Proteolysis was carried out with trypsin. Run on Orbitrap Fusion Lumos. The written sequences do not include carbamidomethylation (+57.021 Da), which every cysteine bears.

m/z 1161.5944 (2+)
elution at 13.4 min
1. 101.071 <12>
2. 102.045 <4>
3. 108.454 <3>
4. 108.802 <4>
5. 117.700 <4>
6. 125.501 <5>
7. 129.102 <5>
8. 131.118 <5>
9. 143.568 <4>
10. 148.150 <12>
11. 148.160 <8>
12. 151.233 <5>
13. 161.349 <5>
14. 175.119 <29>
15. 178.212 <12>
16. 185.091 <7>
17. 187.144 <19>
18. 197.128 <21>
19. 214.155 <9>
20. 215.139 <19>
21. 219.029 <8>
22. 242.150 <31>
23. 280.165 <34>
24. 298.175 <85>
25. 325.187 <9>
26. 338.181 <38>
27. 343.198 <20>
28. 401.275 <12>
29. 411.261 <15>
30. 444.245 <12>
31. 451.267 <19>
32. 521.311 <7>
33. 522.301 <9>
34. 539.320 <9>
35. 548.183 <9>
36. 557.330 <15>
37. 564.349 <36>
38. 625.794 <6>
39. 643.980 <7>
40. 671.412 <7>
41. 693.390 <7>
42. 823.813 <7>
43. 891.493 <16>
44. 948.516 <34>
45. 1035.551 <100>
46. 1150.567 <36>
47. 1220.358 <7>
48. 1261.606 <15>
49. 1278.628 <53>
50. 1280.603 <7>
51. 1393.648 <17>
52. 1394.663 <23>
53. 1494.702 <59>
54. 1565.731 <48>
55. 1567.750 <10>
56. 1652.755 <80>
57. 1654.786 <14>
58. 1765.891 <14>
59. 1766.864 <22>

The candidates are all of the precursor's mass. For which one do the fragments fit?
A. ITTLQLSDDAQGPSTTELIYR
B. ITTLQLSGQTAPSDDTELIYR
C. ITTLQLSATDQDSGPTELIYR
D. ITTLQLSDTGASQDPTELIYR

The answer is C, ITTLQLSATDQDSGPTELIYR.

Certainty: high, 99%
Peak identities: y(1)+ = 175.119, y(2)+ = 338.181, y(3)+ = 451.267, y(4)+ = 564.349, y(5)+ = 693.390, y(7)+ = 891.493, y(8)+ = 948.516, y(9)+ = 1035.551, y(10)+ = 1150.567, y(11)+ = 1278.628, y(12)+ = 1393.648, y(13)+ = 1494.702, y(14)+ = 1565.731, y(15)+ = 1652.755, b(2)+ = 215.139, b(5)+ = 557.330, y(11)-NH3+ = 1261.606, b(2)-H2O+ = 197.128, b(3)-H2O+ = 298.175, b(4)-H2O+ = 411.261, b(5)-H2O+ = 539.320, a(2)+ = 187.144, int LQ-CO = 214.155, int LQ = 242.150, int TLQ-H2O = 325.187, int TLQ = 343.198, int TTLQ = 444.245, Imm-Q = 101.071, y(12)+ isotope = 1394.663